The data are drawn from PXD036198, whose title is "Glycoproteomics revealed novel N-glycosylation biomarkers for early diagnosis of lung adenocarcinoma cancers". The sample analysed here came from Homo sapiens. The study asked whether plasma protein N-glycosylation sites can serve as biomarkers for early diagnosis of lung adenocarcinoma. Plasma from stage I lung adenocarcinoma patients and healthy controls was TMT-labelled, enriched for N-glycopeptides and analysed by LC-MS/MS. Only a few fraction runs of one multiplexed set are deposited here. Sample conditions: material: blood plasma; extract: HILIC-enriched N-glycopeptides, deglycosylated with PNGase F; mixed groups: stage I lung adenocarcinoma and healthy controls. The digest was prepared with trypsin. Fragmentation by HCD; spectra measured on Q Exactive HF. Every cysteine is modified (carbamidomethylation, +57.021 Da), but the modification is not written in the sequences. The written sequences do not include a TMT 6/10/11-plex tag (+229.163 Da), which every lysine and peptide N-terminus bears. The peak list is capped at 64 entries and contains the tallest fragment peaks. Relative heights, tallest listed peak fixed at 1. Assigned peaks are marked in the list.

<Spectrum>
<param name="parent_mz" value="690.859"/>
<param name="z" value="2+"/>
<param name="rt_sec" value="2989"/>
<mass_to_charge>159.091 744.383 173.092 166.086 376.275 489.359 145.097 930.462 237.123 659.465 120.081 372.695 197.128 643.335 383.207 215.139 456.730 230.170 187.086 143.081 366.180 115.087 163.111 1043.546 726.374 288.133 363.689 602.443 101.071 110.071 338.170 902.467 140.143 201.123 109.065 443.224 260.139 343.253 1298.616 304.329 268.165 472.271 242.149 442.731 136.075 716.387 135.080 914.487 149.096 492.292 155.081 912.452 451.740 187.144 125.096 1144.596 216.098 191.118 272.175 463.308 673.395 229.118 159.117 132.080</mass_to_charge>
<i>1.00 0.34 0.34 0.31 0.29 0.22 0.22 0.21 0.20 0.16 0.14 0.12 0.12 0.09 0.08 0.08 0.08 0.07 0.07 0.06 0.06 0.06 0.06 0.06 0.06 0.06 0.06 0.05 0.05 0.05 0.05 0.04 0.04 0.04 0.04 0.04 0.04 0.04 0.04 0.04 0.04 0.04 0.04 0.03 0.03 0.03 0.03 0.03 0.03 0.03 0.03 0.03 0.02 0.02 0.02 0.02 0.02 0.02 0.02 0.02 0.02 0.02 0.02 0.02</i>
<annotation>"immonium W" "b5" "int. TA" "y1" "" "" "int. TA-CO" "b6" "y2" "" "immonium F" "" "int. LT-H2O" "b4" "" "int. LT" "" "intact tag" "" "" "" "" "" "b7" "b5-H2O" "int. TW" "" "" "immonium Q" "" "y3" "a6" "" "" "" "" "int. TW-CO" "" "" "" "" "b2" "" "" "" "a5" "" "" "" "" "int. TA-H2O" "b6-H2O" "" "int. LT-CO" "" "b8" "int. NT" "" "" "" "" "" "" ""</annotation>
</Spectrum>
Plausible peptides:
1. NQGNTWLTAF | 0.99
Modifications: only the fixed ones
Elemental formula: C60[13C]4H94N15[15N]O18
Theoretical neutral mass: 1379.7037 Da
Matched intensity: 63%
Backbone bonds with an ion: 7 of 9
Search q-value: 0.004
Neutral mass: 1379.703 Da